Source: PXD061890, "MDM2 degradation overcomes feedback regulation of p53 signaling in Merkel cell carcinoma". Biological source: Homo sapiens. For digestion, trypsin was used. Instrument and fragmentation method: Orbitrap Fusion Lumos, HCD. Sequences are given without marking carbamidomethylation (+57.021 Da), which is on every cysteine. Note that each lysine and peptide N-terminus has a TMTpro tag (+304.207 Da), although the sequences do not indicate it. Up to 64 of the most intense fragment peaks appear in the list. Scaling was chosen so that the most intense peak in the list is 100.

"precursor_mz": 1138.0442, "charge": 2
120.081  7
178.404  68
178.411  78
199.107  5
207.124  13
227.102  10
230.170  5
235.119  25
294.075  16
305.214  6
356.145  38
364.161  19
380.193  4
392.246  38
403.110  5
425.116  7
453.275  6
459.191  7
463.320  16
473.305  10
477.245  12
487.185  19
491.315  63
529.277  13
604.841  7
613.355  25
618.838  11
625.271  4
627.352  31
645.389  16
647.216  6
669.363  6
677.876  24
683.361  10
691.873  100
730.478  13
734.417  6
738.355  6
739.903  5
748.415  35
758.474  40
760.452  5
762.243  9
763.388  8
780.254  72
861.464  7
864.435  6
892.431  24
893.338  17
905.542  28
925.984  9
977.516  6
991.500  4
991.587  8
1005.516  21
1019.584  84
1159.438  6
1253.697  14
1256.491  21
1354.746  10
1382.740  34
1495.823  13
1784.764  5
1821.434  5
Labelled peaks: 294.075 y_2, 425.116 y_3, 780.254 y_6, 893.338 y_7, 1159.438 y_9, 1256.491 y_10, 1784.764 y_15, 392.246 b_1, 491.315 b_2, 645.389 b_4, 758.474 b_5, 905.542 b_6, 1019.584 b_7, 1253.697 b_9, 627.352 b_9++, 1382.740 b_10, 691.873 b_10++, 1495.823 b_11, 748.415 b_11++, 861.464 b_13++, 925.984 b_14++, 991.500 b_15++, 762.243 y_6-H2O, 473.305 b_2-H2O, 618.838 b_9-NH3++, 683.361 b_10-NH3++, 739.903 b_11-NH3++, 463.320 a_2, 730.478 a_5, 991.587 a_7, 1354.746 a_10, 199.107 int(PE-CO), 207.124 int(PH-CO), 227.102 int(PE), 235.119 int(PH), 356.145 int(PEE), 364.161 int(PHE), 380.193 int(HEI), 477.245 int(PHEI), 487.185 int(PEEM), 529.277 int(PGIFN), 647.216 int(PEEMC), 120.081 imm(F), 305.214 cleaved tag
Best candidate: SVPGIFNPHEIPEEMCD
Conf.: very strong, 99%
Modifications: only the fixed ones
Elemental formula: C93[13C]7H152N22[15N]2O32S2
Calculated mass: 2274.0621 Da
Precursor mass error: +5.1 ppm
Share of listed intensity explained: 74%
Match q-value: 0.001
Protein match: Exportin-1 (XPO1, O14980)
Position in protein: 1055-1071
Protein's organism: Homo sapiens
Neutral mass: 2274.074 Da
Specificity: one end was not made by the enzyme
Order not fixed by the main ion series: P3-G4, P12-E13, C16-D17